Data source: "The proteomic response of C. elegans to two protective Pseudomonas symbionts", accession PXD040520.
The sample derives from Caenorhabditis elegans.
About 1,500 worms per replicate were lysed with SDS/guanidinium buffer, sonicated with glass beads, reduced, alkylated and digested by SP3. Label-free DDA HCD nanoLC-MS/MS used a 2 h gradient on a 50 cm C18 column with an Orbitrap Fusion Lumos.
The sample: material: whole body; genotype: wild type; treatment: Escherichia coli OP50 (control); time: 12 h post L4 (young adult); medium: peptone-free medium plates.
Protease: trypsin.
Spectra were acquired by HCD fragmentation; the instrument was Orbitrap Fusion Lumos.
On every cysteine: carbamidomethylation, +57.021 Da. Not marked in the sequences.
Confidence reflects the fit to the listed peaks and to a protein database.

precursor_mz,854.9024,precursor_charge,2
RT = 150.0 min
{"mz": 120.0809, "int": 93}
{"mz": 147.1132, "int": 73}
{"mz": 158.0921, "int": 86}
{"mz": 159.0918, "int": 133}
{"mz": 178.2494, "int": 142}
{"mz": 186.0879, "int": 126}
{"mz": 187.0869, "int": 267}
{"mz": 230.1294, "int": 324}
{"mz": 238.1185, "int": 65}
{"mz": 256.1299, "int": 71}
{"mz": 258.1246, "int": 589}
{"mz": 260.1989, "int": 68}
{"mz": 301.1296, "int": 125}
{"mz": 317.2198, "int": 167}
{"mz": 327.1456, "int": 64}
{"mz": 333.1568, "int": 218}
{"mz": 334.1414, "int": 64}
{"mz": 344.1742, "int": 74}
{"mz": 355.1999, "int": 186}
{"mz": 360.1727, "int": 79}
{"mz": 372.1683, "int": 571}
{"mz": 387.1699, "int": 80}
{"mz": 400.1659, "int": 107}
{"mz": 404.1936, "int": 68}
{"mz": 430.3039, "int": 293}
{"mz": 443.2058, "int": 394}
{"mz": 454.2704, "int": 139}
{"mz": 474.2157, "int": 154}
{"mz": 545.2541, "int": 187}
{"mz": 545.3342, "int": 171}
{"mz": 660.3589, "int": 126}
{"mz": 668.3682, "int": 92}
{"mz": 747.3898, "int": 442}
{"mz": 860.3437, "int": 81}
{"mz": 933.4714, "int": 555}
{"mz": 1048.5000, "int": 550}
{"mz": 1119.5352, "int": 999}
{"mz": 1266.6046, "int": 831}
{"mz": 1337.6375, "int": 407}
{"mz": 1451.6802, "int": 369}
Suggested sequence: AWNAFADWSDDLGIK
Chance of being right: 99%
Molecular formula: C79H109N19O24
Error: +0.6 ppm
Share of listed intensity explained: 82%
Bond coverage: 13 of 14
Taxon: Caenorhabditis elegans
Neutral mass: 1707.790 Da
Residues whose order the peaks leave open: A1-W2
Interpreted peaks: y1 +K = 147.1132; y2 +I = 260.1989; y3 +G = 317.2198; y4 +L = 430.3039; y5 +D = 545.3342; y6 +D = 660.3589; y7 +S = 747.3898; y8 +W = 933.4714; y9 +D = 1048.5000; y10 +A = 1119.5352; y11 +F = 1266.6046; y12 +A = 1337.6375; y13 +N = 1451.6802; b2 +AW = 258.1246; b3 +N = 372.1683; b4 +A = 443.2058; a2 = 230.1294; a3 = 344.1742; internal NA-CO = 158.0921; internal NA = 186.0879; internal WN = 301.1296; internal NAF = 333.1568; internal FAD = 334.1414; internal NAFA = 404.1936; F immonium = 120.0809; W immonium = 159.0918